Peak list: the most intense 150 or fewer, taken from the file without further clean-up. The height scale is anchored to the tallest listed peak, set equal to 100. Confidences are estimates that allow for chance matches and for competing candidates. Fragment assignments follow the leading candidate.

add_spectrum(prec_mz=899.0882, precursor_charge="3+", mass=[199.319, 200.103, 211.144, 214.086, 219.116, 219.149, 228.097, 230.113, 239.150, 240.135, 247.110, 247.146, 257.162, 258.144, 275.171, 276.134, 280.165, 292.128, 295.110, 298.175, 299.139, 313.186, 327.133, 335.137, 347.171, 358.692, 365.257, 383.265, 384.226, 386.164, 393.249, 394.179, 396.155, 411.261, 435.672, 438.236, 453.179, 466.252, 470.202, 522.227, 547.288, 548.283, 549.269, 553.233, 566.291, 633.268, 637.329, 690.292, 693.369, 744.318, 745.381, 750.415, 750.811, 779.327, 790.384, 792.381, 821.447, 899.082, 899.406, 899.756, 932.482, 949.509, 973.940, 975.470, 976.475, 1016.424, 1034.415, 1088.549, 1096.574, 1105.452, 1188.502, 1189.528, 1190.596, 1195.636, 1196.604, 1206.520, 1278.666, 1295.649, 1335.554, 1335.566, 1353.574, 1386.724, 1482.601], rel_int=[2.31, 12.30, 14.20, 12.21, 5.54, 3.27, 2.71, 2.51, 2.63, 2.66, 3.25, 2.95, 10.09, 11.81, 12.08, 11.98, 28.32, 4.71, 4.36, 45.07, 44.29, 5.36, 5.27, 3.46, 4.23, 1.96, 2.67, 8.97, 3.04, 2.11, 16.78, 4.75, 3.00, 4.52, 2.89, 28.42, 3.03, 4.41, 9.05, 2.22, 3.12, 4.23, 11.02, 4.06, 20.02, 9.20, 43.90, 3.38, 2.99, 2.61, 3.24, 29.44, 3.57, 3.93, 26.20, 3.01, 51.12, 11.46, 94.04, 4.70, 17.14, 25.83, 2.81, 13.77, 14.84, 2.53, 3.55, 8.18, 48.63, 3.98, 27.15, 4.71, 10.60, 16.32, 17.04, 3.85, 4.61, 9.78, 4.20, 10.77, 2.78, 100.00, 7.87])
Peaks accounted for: y7 (821.45), y9 (1096.57), a2 (299.14), y5 (637.33), y6 (750.42), y3 (438.24), b12-H2O (1188.50), y8 (949.51), y4 (566.29), y8-NH3 (932.48), y10 (1195.64), internal QA (200.10), y2 (275.17), internal FQ (276.13), y2-NH3 (258.14), prec^3 (899.08), y4-NH3 (549.27), b13-H2O (1335.57), y2-H2O (257.16), b14-H2O (1482.60), internal M(ox)V-CO (219.12), internal QAL (313.19), b2 (327.13), internal FM(ox)V (394.18), internal QY (292.13), internal FM(ox) (295.11), internal FQA (347.17), y4-H2O (548.28), b11 (1105.45), b12 (1206.52), b10 (1034.42), internal YGGG (335.14), internal M(ox)V (247.11), y12^2 (745.38), internal QALA (384.23), internal TFM(ox) (396.16), b13 (1353.57), b10-H2O (1016.42), internal TQ (230.11)
Possible peptides:
#1 YYGGGYGSTQATFM(ox)VFQALAQYQK 99%
Modifications: oxidation on M14 | Chemical formula: C124H175N29O37S | Mass error: +0.1 ppm | Matched intensity: 50% | Bonds covered: 14 of 23 | Measured neutral mass: 2694.243 Da | Order not shown by the fragments: G3-Q10, Q23-K24

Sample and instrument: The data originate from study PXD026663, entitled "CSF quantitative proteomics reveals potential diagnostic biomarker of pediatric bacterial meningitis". Sample species: Homo sapiens. Conditions of this sample: material: cerebrospinal fluid. Proteolysis: trypsin. Run on Q Exactive. These are deconvoluted peaks, so an ion of higher charge, the precursor included, can appear at its 1+ m/z.